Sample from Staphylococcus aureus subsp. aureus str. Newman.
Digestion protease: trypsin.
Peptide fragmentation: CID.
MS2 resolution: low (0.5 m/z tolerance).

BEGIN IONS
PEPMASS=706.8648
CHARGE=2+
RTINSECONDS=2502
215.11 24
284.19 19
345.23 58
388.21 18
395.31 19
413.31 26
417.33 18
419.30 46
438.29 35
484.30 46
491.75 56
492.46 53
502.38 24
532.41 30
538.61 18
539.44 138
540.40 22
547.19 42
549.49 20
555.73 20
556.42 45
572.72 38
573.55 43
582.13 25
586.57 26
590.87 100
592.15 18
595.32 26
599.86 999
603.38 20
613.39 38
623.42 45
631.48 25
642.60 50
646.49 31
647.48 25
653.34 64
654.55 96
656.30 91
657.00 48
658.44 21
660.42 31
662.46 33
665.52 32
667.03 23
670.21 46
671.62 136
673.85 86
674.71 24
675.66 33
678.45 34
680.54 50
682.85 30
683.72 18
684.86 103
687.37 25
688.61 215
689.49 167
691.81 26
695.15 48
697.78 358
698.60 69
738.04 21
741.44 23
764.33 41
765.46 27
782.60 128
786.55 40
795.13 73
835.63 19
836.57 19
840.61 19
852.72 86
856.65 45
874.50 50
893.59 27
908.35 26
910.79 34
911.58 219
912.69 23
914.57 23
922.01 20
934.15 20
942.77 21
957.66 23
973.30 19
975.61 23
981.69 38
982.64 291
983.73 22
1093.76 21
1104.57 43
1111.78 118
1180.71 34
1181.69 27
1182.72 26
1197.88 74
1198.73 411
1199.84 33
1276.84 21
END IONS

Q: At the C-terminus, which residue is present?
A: The residue is lysine (K).

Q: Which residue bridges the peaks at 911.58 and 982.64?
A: The residue mass of alanine (A) is 71.04, which matches the gap of 71.06.

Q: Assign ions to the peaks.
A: 413.31 b4-H2O, 484.30 b5-H2O, 502.38 b5, 539.44 y4, 540.40 y4 isotope, 590.87 y10-H2O 2+, 599.86 y10 2+, 603.38 a6, 613.39 b6-H2O, 631.48 b6, 654.55 y5, 656.30 y11 2+, 697.78 p-H2O 2+, 741.44 b7-H2O, 782.60 y6, 874.50 b8, 893.59 y7-H2O, 911.58 y7, 912.69 y7 isotope, 975.61 b9, 982.64 y8, 983.73 y8 isotope, 1093.76 y9-H2O, 1104.57 b10-H2O, 1111.78 y9, 1180.71 y10-H2O, 1198.73 y10, 1199.84 y10 isotope

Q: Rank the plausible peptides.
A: TLSEAEQDTFK[Label:13C(6)15N(2)]K[Label:13C(6)15N(2)]
Assignment confidence: 99%
Other possibilities: -

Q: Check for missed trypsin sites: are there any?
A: There are none.

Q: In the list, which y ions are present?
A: y4, y5, y6, y7, y8, y9, y10 and y11.